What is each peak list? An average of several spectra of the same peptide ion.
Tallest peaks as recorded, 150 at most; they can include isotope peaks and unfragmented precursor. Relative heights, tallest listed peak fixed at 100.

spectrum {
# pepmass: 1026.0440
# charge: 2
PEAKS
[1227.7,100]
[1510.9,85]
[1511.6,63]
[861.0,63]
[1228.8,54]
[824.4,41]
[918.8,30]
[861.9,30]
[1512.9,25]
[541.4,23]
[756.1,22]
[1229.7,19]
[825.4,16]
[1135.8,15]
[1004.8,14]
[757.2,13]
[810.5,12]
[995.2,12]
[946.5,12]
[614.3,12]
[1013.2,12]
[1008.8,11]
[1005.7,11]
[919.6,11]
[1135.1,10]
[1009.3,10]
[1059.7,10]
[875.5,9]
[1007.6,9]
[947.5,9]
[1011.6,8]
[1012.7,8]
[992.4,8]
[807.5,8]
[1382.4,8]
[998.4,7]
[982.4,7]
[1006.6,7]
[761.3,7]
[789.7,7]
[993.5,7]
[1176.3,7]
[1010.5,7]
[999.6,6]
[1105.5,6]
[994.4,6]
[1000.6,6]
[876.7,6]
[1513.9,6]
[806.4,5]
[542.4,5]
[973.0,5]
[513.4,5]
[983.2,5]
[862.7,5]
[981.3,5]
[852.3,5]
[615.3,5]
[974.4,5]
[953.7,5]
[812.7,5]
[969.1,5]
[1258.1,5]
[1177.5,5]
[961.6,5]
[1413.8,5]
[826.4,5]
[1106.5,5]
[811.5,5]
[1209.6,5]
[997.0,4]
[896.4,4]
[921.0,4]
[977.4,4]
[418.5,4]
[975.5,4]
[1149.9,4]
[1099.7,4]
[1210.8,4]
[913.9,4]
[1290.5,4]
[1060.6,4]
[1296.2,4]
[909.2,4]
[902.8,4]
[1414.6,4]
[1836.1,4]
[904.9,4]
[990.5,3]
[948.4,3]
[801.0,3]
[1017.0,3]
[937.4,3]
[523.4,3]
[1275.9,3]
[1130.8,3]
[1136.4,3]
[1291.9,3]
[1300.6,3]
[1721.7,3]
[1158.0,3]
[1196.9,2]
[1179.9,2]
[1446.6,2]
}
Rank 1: SQDPLPWPALANTLETVAK
Probability: 0.99
Other possibilities: n/a
Bond coverage: 9 of 18
Order taken from the database: S1-Q2, P4-L5, P8-A9, T13-K19
Assignments: 523.4: b5-H2O, 541.4: b5, 542.4: b5 M+1, 614.3: y12++, 756.1: y14++, 761.3: y7, 806.4: b7-H2O, 807.5: b7-NH3, 824.4: b7, 825.4: b7 M+1, 861.0: y16++, 875.5: y8, 918.8: y17++, 946.5: y9, 947.5: y9 M+1, 974.4: b9-H2O, 992.4: b9, 1017.0: parent-H2O++, 1059.7: y10, 1060.6: y10 M+1, 1105.5: b10, 1106.5: b10 M+1, 1209.6: y12-H2O, 1227.7: y12, 1228.8: y12 M+1, 1413.8: y13, 1510.9: y14, 1836.1: y17

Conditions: The specimen is from Rattus norvegicus. Fragment ions were generated by CID. Fragment m/z values are accurate only to about 0.5.